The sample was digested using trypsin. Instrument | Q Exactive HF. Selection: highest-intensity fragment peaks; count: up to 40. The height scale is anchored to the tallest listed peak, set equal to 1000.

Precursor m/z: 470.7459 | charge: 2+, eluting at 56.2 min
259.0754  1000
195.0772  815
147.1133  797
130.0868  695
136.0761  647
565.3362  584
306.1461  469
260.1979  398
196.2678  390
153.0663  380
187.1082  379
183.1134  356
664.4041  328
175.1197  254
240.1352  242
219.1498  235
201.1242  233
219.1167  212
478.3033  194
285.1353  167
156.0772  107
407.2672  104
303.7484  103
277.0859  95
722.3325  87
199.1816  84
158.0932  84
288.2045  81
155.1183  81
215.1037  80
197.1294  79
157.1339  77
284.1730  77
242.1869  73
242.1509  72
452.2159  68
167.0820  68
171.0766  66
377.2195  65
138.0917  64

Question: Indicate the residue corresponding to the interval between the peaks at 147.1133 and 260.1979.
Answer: The separation is 113.0846, consistent with leucine or isoleucine (L/I) at residue mass 113.0841.

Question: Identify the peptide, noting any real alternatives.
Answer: (+42.01)-SM(+15.99)VSAFLK
Certainty: firm, 99%

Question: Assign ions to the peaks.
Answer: 147.1133 is y1, 260.1979 is y2, 407.2672 is y3, 478.3033 is y4, 565.3362 is y5, 664.4041 is y6, 277.0859 is b2, 130.0868 is y1-NH3, 242.1869 is y2-H2O, 259.0754 is b2-H2O, 187.1082 is internal-VS, 306.1461 is internal-SAF

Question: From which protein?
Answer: Annexin A1 (ANXA1, Q8HZM6), residues 2 to 9.